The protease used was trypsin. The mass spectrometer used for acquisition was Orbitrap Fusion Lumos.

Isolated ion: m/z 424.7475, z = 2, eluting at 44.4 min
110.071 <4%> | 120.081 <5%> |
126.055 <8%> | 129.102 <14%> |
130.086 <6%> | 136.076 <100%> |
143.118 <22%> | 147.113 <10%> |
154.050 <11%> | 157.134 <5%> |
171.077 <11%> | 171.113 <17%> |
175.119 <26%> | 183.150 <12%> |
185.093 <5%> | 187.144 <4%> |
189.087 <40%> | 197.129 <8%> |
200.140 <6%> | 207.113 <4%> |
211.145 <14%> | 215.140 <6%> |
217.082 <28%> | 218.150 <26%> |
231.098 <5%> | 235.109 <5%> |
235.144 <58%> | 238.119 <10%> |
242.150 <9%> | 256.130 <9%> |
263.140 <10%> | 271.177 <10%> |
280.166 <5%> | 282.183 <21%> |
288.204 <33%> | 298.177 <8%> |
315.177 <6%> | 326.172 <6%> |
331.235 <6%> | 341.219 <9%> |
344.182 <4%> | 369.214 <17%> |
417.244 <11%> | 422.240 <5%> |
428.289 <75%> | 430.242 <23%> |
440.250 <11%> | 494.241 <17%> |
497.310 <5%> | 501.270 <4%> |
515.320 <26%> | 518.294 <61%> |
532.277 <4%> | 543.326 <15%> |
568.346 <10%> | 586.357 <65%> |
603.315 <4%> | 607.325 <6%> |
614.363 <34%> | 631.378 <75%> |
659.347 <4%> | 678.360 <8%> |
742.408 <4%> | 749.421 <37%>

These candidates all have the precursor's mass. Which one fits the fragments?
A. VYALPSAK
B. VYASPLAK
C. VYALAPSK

B = VYASPLAK. Number of matched b and y ions: 6 for A, 8 for B and 6 for C.

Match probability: 99%
What each peak is:
ion	m/z
y1-H2O	129.102
y1-NH3	130.086
imm. Y	136.076
y1	147.113
y2-H2O	200.140
y2	218.150
a2	235.144
ASP-H2O internal	238.119
ASP internal	256.130
b2	263.140
SPL-H2O internal	280.166
PLA internal	282.183
SPL internal	298.177
y3	331.235
ASPL internal	369.214
y4	428.289
y5-H2O	497.310
y5	515.320
y6-H2O	568.346
y6	586.357
y7	749.421